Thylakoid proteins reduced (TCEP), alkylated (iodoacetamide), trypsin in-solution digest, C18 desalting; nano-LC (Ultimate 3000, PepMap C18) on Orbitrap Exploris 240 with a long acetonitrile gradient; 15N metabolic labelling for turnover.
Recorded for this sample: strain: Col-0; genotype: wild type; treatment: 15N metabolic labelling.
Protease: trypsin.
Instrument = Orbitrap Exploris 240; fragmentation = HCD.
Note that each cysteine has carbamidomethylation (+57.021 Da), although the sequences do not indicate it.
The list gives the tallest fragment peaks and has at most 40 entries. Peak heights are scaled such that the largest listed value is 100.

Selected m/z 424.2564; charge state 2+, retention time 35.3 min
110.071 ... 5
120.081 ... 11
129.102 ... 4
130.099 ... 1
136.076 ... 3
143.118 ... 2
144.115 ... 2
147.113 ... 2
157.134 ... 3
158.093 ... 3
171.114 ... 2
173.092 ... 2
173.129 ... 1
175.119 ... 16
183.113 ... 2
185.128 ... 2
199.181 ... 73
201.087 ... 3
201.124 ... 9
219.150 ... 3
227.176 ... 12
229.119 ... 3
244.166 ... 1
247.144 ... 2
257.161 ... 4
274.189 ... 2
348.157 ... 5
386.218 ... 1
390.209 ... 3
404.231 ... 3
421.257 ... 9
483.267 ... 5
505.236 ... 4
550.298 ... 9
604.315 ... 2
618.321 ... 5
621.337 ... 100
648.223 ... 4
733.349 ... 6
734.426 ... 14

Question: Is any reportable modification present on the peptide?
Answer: No, none to report.

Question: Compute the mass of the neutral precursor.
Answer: 846.498 Da, found by subtracting 1.00728 from the m/z and multiplying the difference by 2.

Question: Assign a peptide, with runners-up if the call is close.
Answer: LIAEFVR, high

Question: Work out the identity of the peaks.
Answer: y5 = 621.337; a2 = 199.181; y1 = 175.119; y6 = 734.426; b2 = 227.176; Imm-F = 120.081; y3 = 421.257; y4 = 550.298; int. AEF = 348.157; y2-NH3 = 257.161; int. AE = 201.087; int. FV-CO = 219.150; y3-NH3 = 404.231; int. IA-CO = 157.134; y1-NH3 = 158.093; y5-NH3 = 604.315; int. AE-CO = 173.092; int. IA = 185.128; int. FV = 247.144; y2 = 274.189